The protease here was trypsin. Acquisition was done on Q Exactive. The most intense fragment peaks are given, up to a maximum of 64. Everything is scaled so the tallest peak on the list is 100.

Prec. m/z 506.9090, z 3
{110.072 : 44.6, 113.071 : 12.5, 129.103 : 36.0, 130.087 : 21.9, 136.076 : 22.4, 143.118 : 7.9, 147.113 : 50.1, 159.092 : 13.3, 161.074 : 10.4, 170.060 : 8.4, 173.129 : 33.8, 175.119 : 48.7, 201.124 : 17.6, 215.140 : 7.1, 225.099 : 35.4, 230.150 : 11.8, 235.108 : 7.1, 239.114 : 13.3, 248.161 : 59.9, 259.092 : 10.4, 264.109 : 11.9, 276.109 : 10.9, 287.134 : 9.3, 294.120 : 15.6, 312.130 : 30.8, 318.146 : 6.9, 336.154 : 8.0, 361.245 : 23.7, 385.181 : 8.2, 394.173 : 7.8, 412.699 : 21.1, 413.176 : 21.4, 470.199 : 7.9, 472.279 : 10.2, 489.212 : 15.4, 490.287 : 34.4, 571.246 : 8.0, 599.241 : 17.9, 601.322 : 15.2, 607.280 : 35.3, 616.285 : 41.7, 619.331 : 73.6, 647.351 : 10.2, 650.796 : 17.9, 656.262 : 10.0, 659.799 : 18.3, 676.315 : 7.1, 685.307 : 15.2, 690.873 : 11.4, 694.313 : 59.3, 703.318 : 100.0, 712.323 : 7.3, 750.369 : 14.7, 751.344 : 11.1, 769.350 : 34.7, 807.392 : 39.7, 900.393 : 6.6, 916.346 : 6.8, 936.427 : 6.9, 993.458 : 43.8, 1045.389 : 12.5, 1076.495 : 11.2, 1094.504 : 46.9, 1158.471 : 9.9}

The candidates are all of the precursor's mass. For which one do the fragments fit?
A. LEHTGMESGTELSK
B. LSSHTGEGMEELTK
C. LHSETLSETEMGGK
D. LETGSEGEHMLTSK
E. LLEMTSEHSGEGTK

The answer is LSSHTGEGMEELTK, option B.

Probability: 99%
Peak identities: y1 (147.11), y2 (248.16), y3 (361.25), y4 (490.29), y5 (619.33), y6 (750.37), y7 (807.39), y8 (936.43), y9 (993.46), y10 (1094.50), y11²⁺ (616.29), y12²⁺ (659.80), y13²⁺ (703.32), b2 (201.12), b7 (712.32), b8 (769.35), b8²⁺ (385.18), b9 (900.39), b11 (1158.47), y1-H2O (129.10), y1-NH3 (130.09), y2-H2O (230.15), y4-H2O (472.28), y5-H2O (601.32), y10-H2O (1076.50), y11-H2O²⁺ (607.28), y12-H2O²⁺ (650.80), b7-H2O (694.31), b8-H2O (751.34), a2 (173.13), internal LT (215.14), internal SH (225.10), internal HT (239.11), internal EE (259.09), internal SSH-H2O (294.12), internal SSH (312.13), internal SSHT (413.18), imm. H (110.07)